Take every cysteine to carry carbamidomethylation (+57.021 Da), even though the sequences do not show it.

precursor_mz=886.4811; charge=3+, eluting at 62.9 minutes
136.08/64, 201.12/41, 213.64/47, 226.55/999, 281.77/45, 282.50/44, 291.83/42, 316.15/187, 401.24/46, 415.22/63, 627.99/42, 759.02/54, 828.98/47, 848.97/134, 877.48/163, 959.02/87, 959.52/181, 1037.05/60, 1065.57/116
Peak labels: y18++ 848.97, y19++ +G 877.48, y20++ +Y 959.02, y22++ +GV 1037.05, y23++ +G 1065.57, b2+ +LS 201.12, b3+ +D 316.15, int SDLV 415.22, Y immonium 136.08, y20++ iso1 959.52
Putative peptide: LSDLVGGVYGPGASSASTGLQAGRPVIK
Estimated confidence: 0.90
Modified residues: none | Mass error: +1.1 ppm | Intensity explained: 44% | Cleavages seen: 7 of 27 | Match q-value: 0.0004 | From protein: HCP-like protein (FOMPIDRAFT_1143800, S8EC46) | Residues: 289-316 | Neutral mass: 2656.421 Da | Residues whose order the peaks leave open: L1-S2, L4-V5, G7-V8, P11-K28

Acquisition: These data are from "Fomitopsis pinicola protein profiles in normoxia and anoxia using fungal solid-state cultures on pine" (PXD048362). The sample analysed here came from Fomitopsis pinicola. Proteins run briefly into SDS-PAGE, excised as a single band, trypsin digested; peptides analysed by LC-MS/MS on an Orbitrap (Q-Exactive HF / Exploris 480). Protein cleavage by trypsin. MS/MS acquired on Orbitrap Exploris 480.